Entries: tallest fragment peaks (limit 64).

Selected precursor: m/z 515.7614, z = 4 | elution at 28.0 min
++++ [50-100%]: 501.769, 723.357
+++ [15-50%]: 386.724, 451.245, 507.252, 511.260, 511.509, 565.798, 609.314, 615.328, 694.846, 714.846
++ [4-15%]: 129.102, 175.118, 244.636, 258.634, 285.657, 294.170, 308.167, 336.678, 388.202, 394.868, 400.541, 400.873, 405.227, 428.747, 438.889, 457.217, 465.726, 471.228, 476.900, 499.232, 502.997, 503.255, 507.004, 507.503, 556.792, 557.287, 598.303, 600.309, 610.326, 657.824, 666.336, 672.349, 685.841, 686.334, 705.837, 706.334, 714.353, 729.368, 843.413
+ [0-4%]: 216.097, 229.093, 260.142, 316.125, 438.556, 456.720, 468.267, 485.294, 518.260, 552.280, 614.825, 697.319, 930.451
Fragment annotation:
175.118: y1 +R
485.294: y4 +PGR
386.724: y7++ +SSL
451.245: y8++ +E
501.769: y9++ +T
565.798: y10++ +Q
609.314: y11++ +S
666.336: y12++ +N
694.846: y13++ +G
723.357: y14++ +G
260.142: b2 +KM
388.202: b3 +Q
258.634: b4++ +Q
615.328: b5 +V
308.167: b5++
672.349: b6 +G
336.678: b6++
729.368: b7 +G
843.413: b8 +N
930.451: b9 +S
465.726: b9++
468.267: y4-NH3
556.792: y10-H2O++
557.287: y10-NH3++
600.309: y11-H2O++
657.824: y12-NH3++
685.841: y13-H2O++
686.334: y13-NH3++
714.353: y14-H2O++
714.846: y14-NH3++
499.232: b4-NH3
598.303: b5-NH3
456.720: b9-H2O++
457.217: b9-NH3++
511.260: p-H2O++++
511.509: p-NH3++++
216.097: int SQ
229.093: int GGN
316.125: int GGNS
Plausible peptides:
  KMQQVGGNSQTESSLPGRR 0.99
Mods: none; Intensity explained: 75%; Backbone bonds with an ion: 13 of 18; Organism: Homo sapiens; Observed mass: 2059.016 Da; Residues the ladder does not order: K1-M2, S13-L15, P16-R18

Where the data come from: Sample origin: Homo sapiens. The spectra were recorded with HCD fragmentation.